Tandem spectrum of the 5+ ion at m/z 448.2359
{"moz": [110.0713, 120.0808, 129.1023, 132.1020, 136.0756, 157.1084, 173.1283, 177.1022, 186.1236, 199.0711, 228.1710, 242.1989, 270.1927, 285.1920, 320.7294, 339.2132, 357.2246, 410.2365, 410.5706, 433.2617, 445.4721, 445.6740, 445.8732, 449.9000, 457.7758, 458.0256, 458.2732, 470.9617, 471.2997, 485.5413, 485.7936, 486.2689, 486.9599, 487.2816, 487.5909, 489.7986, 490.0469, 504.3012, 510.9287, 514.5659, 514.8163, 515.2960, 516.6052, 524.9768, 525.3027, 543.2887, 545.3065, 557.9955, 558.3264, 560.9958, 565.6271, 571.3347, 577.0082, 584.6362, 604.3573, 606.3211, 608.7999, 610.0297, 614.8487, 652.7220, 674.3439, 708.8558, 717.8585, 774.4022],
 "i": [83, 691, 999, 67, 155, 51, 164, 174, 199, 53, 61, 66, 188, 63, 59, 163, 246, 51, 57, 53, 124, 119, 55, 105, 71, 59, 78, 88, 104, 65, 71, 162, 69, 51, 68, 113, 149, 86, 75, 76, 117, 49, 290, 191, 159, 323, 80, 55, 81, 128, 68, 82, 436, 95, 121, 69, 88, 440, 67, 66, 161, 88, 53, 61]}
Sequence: RLSEGFSIHTRDSPKCYKL (0.90)
PTMs: none; Elemental formula: C98H157N29O29S; Precursor error: +0.4 ppm; Backbone bonds with an ion: 8 of 18; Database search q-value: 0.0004; Protein: Proteasome subunit beta type-1 (PSMB1, P20618); Residues: 56-74; Taxon: Homo sapiens; Precursor neutral mass: 2236.143 Da
Ion assignments: imm(H) (110.0713) | imm(F) (120.0808) | y1 (132.1020) | imm(Y) (136.0756) | a2 (242.1989) | b2 (270.1927) | b3-H2O (339.2132) | b3 (357.2246) | y11^3 (449.9000) | a4 (458.2732) | b4 (486.2689) | y12^3 (487.5909) | a5 (515.2960) | y13^3 (516.6052) | b5 (543.2887) | y14^3 (565.6271) | y15^3 (584.6362) | y11^2 (674.3439) | y13^2 (774.4022)

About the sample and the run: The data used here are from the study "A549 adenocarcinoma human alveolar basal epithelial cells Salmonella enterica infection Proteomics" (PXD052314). Organisms in this study: Escherichia coli and Homo sapiens. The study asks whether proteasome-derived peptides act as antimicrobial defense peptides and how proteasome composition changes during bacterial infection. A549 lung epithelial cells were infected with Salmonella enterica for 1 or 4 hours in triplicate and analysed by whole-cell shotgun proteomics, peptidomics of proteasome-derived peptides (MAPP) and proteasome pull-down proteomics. Sample conditions: strain: A549; material: cells. Peptides analyzed as is, no protease digest. Spectra were recorded on Orbitrap Exploris 480 using HCD fragmentation.